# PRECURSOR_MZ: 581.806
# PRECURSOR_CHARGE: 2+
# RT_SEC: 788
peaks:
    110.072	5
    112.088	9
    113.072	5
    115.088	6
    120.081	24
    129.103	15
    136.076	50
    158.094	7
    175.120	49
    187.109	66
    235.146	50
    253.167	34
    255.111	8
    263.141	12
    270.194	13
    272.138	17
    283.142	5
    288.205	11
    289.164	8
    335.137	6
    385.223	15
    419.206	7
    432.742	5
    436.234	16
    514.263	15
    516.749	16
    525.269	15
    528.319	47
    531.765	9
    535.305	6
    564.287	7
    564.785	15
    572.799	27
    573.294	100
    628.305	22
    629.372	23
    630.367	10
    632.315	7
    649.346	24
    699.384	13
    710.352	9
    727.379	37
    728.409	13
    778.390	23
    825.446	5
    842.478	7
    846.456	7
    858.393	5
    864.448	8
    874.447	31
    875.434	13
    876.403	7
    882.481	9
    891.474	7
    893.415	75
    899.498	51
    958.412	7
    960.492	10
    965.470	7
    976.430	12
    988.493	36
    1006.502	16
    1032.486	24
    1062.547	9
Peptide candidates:
  IRDENVFNR	firm
Modifications: none; Formula: C49H79N17O16; Calculated monoisotopic mass: 1161.5891 Da; Share of listed intensity explained: 57%; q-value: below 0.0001; Observed mass: 1161.597 Da; Stretches of unproven order: none
Interpreted peaks:
  112.088 immonium R-NH3
  120.081 immonium F
  158.094 y1-NH3
  175.120 y1
  253.167 b2-NH3
  270.194 b2
  272.138 y2-NH3
  289.164 y2
  385.223 b3
  419.206 y3-NH3
  436.234 y3
  514.263 b4
  516.749 y8-NH3++
  525.269 y8++
  535.305 y4
  572.799 precursor-H2O++
  573.294 precursor-NH3++
  628.305 b5
  632.315 y5-NH3
  649.346 y5
  699.384 a6
  710.352 b6-NH3
  727.379 b6
  778.390 y6
  846.456 a7
  874.447 b7
  893.415 y7
  960.492 a8
  988.493 b8
  1032.486 y8-NH3

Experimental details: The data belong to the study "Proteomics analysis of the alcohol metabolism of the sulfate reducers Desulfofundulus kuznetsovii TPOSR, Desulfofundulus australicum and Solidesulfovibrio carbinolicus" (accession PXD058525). The sample: material: cells; genotype: wild type; treatment: electron donor: ethanol; dose: 20 mM; medium: sulfate basal medium with cobalt and vitamin B12; time: mid-exponential phase. Proteolytic enzyme: trypsin. Instrument: Orbitrap Exploris 480; fragmentation: HCD.